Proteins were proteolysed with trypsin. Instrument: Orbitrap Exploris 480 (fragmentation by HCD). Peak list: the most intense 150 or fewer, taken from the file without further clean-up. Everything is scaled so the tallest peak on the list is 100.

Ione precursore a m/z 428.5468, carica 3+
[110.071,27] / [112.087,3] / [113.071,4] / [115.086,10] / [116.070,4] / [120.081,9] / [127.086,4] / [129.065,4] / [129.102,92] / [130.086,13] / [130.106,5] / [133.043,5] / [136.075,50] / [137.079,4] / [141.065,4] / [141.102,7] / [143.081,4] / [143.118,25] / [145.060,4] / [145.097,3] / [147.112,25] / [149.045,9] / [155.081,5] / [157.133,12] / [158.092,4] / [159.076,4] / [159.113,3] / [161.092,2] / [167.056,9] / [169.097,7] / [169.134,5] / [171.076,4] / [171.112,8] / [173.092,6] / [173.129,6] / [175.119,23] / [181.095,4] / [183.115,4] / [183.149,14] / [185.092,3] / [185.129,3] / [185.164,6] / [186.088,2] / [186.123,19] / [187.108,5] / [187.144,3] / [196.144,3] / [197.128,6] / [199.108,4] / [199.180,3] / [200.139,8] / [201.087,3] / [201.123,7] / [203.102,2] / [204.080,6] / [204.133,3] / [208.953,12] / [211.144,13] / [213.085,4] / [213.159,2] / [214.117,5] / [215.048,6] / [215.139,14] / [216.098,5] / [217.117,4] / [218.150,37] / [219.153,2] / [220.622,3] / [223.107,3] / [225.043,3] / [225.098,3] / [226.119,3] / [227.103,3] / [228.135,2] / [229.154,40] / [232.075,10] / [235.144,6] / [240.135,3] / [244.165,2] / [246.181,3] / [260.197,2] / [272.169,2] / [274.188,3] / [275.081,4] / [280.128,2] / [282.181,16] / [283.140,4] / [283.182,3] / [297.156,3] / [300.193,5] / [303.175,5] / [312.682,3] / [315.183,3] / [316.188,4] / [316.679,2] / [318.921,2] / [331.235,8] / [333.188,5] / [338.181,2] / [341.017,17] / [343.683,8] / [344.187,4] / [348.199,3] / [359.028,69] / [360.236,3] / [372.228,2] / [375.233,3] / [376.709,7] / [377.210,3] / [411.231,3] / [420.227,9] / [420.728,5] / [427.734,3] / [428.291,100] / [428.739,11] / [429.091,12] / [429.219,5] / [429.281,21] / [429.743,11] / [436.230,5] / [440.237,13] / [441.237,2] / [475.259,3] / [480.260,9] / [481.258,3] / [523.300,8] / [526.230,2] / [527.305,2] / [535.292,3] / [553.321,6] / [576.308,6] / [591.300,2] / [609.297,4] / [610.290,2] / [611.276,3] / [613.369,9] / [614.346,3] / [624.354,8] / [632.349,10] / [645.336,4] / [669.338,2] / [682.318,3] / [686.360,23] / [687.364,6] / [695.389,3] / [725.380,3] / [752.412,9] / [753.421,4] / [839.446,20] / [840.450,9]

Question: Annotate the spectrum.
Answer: y1 +R (175.12), y2 +Q (303.18), y3 +H (440.24), y3^2 (220.62), y4 +I (553.32), y5 +A (624.35), y5^2 (312.68), y6 +A (695.39), y6^2 (348.20), y7 +G (752.41), y7^2 (376.71), y8 +S (839.45), y8^2 (420.23), b2 +AC[Carbamidomethyl] (232.08), y1-NH3 (158.09), a2 (204.08), imm H (110.07), imm R-NH3 (112.09), imm C(cam) (133.04), y7^2+i (377.21), y8^2+i (420.73), y3+i (441.24), y7+i (753.42), y8+i (840.45)

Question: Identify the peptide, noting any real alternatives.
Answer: AC[Carbamidomethyl]NVSGAAIHQR - 99%